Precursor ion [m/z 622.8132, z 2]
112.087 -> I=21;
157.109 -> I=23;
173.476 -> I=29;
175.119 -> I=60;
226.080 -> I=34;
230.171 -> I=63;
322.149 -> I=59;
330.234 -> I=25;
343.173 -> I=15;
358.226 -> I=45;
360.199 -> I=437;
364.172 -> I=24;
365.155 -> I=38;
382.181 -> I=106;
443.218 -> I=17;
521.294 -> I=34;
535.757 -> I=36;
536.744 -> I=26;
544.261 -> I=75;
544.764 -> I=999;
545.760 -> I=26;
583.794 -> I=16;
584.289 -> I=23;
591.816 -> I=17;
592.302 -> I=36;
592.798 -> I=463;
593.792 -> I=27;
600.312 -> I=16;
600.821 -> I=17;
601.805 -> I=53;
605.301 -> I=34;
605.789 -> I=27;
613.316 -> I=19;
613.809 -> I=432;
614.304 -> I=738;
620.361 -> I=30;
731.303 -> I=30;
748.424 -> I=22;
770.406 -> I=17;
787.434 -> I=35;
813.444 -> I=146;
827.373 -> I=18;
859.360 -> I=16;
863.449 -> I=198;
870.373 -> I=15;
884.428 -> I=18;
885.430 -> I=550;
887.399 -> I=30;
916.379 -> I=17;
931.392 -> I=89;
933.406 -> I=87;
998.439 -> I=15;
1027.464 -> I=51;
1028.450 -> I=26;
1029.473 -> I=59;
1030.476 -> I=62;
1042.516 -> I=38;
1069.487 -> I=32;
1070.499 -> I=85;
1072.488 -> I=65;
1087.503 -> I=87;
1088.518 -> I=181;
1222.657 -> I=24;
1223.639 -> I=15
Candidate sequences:
1. [TMT6plex]-QYVQDAGGR + a sodium ion in place of a proton (+21.982 Da) (site open) | 90%
Protein's organism: Chlamydomonas reinhardtii; Measured neutral mass: 1243.612 Da
Fragment matches:
  175.12 y1
  360.20 y4
  887.40 y8
  358.23 b1
  521.29 b2
  620.36 b3
  748.42 b4
  885.43 b5
  157.11 y1-H2O
  343.17 y4-NH3
  870.37 y8-NH3
  330.23 a1
  613.81 precursor-H2O++
  614.30 precursor-NH3++
  112.09 immonium R-NH3
  230.17 intact tag

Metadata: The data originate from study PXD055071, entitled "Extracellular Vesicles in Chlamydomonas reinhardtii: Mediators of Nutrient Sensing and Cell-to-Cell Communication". Sample source (organism): Chlamydomonas reinhardtii. Sample conditions: material: extracellular vesicles from culture medium. The protease used was trypsin. The instrument in this experiment was Orbitrap Fusion; ions were fragmented by HCD.